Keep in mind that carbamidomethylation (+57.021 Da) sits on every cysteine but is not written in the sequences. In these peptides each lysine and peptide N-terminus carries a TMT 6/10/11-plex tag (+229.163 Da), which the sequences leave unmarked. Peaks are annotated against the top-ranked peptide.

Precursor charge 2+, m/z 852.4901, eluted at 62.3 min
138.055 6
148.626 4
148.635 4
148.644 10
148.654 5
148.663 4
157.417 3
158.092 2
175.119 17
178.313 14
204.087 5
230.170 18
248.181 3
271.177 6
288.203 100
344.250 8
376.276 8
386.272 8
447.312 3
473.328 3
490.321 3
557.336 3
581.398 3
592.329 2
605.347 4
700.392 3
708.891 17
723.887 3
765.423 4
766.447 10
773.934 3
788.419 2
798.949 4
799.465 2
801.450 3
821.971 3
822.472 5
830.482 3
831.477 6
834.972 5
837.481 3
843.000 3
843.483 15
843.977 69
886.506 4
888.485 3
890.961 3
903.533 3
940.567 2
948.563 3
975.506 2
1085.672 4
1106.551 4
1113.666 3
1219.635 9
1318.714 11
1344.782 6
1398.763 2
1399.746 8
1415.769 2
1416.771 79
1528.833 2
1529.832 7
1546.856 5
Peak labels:
175.119: y1
288.203: y2
801.450: y7
888.485: y8
975.506: y9
1106.551: y10
1219.635: y11
1318.714: y12
386.272: b1
903.533: b6
1113.666: b8
557.336: b8(2+)
1416.771: b11
708.891: b11(2+)
158.092: y1-17
271.177: y2-17
581.398: b3-17
799.465: b5-17
886.506: b6-17
1398.763: b11-18
1399.746: b11-17
1085.672: a8
843.483: p-18(2+)
843.977: p-17(2+)
230.170: tag ion
Rank 1: RVIMSSPLSTDLR (99%)
Modified residues: only the fixed ones
Precursor error: +3.1 ppm
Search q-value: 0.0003
Protein: Large ribosomal subunit protein uL24z (RPL26A, P51414)
Organism: Arabidopsis thaliana
Neutral mass: 1702.966 Da
Residues the ladder does not order: P7-L8, S9-D11

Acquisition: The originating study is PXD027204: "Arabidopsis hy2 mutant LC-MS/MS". The sample originates from Arabidopsis thaliana. Recorded for this sample: strain: Col-4; material: seedlings; genotype: wild type; medium: half-strength Murashige and Skoog, 1% sucrose, agar; fraction: 5. enzyme=trypsin. Acquisition details: instrument Orbitrap Fusion Lumos, fragmentation HCD.